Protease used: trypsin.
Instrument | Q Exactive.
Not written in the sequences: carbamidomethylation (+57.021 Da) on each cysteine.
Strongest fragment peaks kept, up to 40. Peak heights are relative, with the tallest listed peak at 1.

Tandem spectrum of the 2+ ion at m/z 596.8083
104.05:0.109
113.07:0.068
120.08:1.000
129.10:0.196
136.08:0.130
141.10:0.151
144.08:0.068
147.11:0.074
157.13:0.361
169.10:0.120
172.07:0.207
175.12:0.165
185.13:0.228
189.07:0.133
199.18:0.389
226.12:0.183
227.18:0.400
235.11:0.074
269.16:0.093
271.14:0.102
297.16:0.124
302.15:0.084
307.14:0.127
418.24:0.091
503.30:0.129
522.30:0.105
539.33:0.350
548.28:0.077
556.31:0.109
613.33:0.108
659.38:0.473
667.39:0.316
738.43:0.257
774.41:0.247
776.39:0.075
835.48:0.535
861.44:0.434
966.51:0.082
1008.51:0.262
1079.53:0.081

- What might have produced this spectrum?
  * NGVGAFVLQCK (very strong)

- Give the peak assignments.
  147.11 (y1) | 307.14 (y2) | 548.28 (y4) | 172.07 (b2) | 271.14 (b3) | 129.10 (y1-H2O) | 144.08 (a2) | 120.08 (imm(F))

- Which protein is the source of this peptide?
  Large ribosomal subunit protein mL43 (mrpl51, Q7S300), residues 15 to 25.

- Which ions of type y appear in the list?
  y1, y2 and y4.